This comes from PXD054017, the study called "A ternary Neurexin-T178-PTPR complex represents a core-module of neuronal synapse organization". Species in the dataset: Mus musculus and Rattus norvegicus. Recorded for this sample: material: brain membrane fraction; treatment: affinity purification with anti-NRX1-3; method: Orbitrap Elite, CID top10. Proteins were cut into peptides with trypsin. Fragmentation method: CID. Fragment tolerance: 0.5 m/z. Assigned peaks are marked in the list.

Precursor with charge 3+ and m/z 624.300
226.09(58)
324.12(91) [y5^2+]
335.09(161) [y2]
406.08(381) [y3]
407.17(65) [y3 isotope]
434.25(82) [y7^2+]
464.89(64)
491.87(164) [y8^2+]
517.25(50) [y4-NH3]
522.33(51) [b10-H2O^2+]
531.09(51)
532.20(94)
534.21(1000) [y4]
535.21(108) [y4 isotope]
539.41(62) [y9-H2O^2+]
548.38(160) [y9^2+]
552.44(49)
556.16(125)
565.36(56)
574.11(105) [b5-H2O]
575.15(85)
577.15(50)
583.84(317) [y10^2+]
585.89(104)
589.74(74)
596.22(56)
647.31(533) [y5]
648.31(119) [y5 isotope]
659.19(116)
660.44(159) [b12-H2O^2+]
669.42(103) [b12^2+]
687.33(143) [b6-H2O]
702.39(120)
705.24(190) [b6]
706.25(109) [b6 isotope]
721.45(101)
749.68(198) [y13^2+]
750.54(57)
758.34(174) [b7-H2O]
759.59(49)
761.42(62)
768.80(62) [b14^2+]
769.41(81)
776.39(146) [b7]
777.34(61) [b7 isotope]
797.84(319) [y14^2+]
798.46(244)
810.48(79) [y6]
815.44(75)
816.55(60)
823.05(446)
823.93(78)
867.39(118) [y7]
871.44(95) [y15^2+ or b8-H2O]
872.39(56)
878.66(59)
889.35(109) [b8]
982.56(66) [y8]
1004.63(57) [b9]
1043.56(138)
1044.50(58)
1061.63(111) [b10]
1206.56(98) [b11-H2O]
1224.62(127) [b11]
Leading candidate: EFPSMLALDGYIQAC[Carbamidomethyl]R
Conf.: 99%
Modifications: carbamidomethylation on C15
Chemical formula: C82H127N21O25S2
Intensity explained: 69%
Bonds covered: 11 of 15
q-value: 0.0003
From protein: Claudin-10 (Cldn10, Q9Z0S6)
Protein's organism: Mus musculus
Observed mass: 1869.878 Da
Order not shown by the fragments: E1-F2, S4-L6, C15-R16